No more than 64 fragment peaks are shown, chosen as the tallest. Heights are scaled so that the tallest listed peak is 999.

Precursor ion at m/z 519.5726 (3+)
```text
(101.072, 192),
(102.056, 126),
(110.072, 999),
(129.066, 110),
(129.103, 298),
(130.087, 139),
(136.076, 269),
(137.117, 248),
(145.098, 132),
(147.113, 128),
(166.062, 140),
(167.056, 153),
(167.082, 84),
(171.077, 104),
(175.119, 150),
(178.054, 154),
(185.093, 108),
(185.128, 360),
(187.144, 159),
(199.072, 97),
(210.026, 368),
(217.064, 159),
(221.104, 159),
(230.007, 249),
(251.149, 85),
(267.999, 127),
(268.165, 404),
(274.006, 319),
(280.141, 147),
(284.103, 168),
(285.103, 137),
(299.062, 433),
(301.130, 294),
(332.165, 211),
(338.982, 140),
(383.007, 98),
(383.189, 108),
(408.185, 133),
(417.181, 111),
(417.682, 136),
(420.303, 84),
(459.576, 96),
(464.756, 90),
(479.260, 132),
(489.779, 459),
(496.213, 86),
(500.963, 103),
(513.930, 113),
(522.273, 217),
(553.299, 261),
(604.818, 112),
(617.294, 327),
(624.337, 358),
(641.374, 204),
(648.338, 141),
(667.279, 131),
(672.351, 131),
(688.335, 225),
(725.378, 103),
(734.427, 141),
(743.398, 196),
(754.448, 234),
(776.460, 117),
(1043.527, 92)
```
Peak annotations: 185.128 = y1, 332.165 = y2, 617.294 = y5, 688.335 = y6, 280.141 = b3, 496.213 = b5, 667.279 = b7, 268.165 = y2-CH4SO, 383.189 = y3-CH4SO, 553.299 = y5-CH4SO, 624.337 = y6-CH4SO, 725.378 = y7-CH4SO, 102.056 = Imm-E, 110.072 = Imm-H
Leading candidate: AAHSEGNTTAGLDM(+15.99)R(+10.01) (secure)
Calculated mass: 1555.6924 Da; Intensity explained: 31%; Bonds covered: 7 of 14; Order taken from the database: A1-H3, S4-E5, G6-N7, G11-D13

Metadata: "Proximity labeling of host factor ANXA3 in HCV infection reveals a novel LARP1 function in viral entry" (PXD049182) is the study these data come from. Sample conditions: organism: Homo sapiens; hepatitis C virus; strain: Huh7.5; material: cell lysate streptavidin pull-down; extract: biotinylated proteins, streptavidin enrichment, in-gel trypsin digest. Digestion protease: trypsin. Fragmentation: HCD; instrument: Q Exactive.